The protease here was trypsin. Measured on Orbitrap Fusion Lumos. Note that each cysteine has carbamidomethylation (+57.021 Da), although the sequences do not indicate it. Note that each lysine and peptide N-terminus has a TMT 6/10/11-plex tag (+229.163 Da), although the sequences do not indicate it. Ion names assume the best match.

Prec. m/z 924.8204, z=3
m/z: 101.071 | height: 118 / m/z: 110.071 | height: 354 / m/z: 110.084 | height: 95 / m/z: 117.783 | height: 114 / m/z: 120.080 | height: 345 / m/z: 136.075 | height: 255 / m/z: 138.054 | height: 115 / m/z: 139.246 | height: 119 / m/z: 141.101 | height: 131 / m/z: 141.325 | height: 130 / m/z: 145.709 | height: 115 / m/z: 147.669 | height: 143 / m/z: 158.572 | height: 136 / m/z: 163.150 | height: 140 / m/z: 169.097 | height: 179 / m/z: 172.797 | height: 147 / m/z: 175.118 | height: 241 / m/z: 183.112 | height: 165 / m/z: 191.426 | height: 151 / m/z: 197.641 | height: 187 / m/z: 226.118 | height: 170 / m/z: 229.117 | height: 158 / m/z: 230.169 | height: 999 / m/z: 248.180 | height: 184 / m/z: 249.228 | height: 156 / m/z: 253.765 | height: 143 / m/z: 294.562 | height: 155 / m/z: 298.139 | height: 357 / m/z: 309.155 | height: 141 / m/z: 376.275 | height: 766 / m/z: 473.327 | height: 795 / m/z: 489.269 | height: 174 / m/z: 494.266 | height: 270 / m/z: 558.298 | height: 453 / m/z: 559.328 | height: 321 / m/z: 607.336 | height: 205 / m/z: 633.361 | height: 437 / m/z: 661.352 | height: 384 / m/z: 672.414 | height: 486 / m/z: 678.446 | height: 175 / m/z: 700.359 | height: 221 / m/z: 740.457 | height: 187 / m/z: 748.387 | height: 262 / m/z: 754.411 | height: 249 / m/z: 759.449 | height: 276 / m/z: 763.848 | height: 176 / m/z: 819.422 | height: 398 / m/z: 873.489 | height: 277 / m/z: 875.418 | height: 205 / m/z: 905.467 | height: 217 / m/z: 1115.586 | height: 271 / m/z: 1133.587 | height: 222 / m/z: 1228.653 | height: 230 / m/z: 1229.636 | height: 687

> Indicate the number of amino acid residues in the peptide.
21 residues long.

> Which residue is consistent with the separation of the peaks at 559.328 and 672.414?
The spacing comes out at 113.086. That corresponds to leucine or isoleucine (L/I), residue mass 113.084.

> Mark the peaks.
376.275 is y1 | 473.327 is y2 | 633.361 is y3 | 748.387 is y4 | 819.422 is y5 | 1229.636 is y9 | 559.328 is b3 | 672.414 is b4 | 759.449 is b5 | 873.489 is b6 | 1115.586 is b8 | 298.139 is int PAE | 101.071 is Q immonium | 230.169 is cleaved tag

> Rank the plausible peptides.
TLDLSNNQLSEVPAELADCPK
ID confidence: 99%

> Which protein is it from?
B3/B4 tRNA-binding domain-containing protein (LRRC47, A0ABI8AMI9), residues 209 to 229.

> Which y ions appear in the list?
y1, y2, y3, y4, y5 and y9.

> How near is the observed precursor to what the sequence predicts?
The expected m/z is 924.8212, making the error -0.8 ppm.